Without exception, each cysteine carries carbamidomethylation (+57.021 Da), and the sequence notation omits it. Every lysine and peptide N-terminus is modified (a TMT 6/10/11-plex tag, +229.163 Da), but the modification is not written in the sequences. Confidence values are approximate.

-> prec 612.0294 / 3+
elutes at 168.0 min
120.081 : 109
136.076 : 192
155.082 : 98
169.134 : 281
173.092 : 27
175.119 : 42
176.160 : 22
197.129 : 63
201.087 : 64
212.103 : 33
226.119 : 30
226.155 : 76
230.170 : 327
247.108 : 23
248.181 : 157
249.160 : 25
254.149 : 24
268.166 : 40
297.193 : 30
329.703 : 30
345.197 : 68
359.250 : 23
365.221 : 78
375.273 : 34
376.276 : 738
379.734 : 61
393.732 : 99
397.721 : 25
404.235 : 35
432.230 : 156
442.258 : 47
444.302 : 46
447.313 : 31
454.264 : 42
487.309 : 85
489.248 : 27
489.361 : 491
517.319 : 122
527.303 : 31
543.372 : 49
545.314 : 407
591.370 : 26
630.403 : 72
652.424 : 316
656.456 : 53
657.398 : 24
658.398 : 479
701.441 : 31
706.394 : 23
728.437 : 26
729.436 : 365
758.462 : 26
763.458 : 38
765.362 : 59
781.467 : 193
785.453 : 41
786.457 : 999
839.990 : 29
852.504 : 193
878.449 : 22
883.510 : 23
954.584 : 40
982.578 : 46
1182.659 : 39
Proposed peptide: DSLLAGPVAEYLK
Posterior probability: 0.99
Mass error: +0.6 ppm | Matched intensity: 80% | Bond coverage: 12 of 12 | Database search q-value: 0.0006 | Organism: Homo sapiens | Cleavage: one end was not made by the enzyme | Order taken from the database: none
Fragment ions:
120.081 : 109 ?
136.076 : 192 immonium Y
155.082 : 98 GP internal
169.134 : 281 PV-CO internal
173.092 : 27 AE-CO internal
175.119 : 42 ?
176.160 : 22 ?
197.129 : 63 PV internal
201.087 : 64 AE internal
212.103 : 33 ?
226.119 : 30 AGP internal
226.155 : 76 ?
230.170 : 327 cleaved tag
247.108 : 23 ?
248.181 : 157 ?
249.160 : 25 ?
254.149 : 24 GPV internal
268.166 : 40 PVA internal
297.193 : 30 ?
329.703 : 30 ?
345.197 : 68 b1
359.250 : 23 y1-NH3
365.221 : 78 ?
375.273 : 34 ?
376.276 : 738 y1
379.734 : 61 ?
393.732 : 99 ?
397.721 : 25 ?
404.235 : 35 a2
432.230 : 156 b2
442.258 : 47 ?
444.302 : 46 ?
447.313 : 31 ?
454.264 : 42 ?
487.309 : 85 ?
489.248 : 27 ?
489.361 : 491 y2
517.319 : 122 a3
527.303 : 31 b3-H2O
543.372 : 49 ?
545.314 : 407 b3
591.370 : 26 ?
630.403 : 72 a4
652.424 : 316 y3
656.456 : 53 ?
657.398 : 24 ?
658.398 : 479 b4
701.441 : 31 a5
706.394 : 23 ?
728.437 : 26 ?
729.436 : 365 b5
758.462 : 26 a6
763.458 : 38 y4-H2O
765.362 : 59 ?
781.467 : 193 y4
785.453 : 41 ?
786.457 : 999 b6
839.990 : 29 ?
852.504 : 193 y5
878.449 : 22 ?
883.510 : 23 b7
954.584 : 40 a8
982.578 : 46 b8
1182.659 : 39 b10

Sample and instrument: The sample was obtained from Homo sapiens. The sample: material: lung tissue; clinical group: never-smoker lung adenocarcinoma without EGFR or ALK alteration; extract: tryptic peptides, high-pH reversed-phase fraction, global proteome; fraction: 1. The proteins were cleaved with trypsin. Acquisition details: instrument Q Exactive, fragmentation HCD.